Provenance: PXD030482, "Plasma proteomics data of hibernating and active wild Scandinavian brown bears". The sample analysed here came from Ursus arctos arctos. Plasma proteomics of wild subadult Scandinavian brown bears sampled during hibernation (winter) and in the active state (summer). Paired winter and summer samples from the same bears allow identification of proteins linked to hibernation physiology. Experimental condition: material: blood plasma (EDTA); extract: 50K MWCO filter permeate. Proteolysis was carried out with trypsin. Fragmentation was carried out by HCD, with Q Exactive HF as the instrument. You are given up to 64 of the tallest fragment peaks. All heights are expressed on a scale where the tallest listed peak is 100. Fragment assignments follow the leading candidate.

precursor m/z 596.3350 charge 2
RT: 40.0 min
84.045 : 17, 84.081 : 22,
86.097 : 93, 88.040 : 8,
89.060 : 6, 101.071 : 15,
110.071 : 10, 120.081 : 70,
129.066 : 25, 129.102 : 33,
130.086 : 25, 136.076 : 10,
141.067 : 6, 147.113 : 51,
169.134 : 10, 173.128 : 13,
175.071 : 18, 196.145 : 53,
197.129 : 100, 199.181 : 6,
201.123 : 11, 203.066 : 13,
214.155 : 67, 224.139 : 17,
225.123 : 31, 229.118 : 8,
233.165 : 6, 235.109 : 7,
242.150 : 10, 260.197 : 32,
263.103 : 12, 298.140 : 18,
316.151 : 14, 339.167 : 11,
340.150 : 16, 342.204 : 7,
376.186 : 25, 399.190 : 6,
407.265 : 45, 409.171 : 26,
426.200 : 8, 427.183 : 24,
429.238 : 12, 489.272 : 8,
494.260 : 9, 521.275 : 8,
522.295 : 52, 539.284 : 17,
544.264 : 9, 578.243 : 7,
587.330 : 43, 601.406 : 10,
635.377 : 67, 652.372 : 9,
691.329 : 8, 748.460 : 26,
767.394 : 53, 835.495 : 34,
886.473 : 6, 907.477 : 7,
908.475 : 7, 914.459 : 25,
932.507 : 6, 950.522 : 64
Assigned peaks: 84.045 [imm(Q-NH3)], 84.081 [imm(K-NH3)], 86.097 [imm(L/I)], 88.040 [imm(D)], 101.071 [a1], 120.081 [imm(F)], 129.102 [y1-H2O], 130.086 [y1-NH3], 147.113 [y1], 173.128 [internal SL-CO], 175.071 [internal DS-CO], 201.123 [internal SL], 203.066 [internal DS], 214.155 [a2], 224.139 [b2-H2O], 225.123 [b2-NH3], 229.118 [internal ID], 235.109 [internal DF-CO], 242.150 [b2], 260.197 [y2], 263.103 [internal DF], 298.140 [internal IDS-H2O], 316.151 [internal IDS], 339.167 [b3-H2O], 340.150 [b3-NH3], 342.204 [internal LID], 376.186 [internal IDF], 407.265 [y3], 426.200 [b4-H2O], 427.183 [b4-NH3], 429.238 [internal IDSL], 489.272 [internal LIDF], 522.295 [y4], 539.284 [b5-H2O], 587.330 [precursor-H2O²⁺], 635.377 [y5], 652.372 [b6-H2O], 748.460 [y6], 767.394 [b7-H2O], 835.495 [y7], 914.459 [b8-H2O], 932.507 [y8-H2O], 950.522 [y8]
Call: QIDSLIDFLK (99%)
Modifications: none | Calculated monoisotopic mass: 1190.6547 Da | Error: +0.6 ppm | Matched intensity: 77% | Bond coverage: 8 of 9 | Measured neutral mass: 1190.655 Da | Residues whose order the peaks leave open: Q1-I2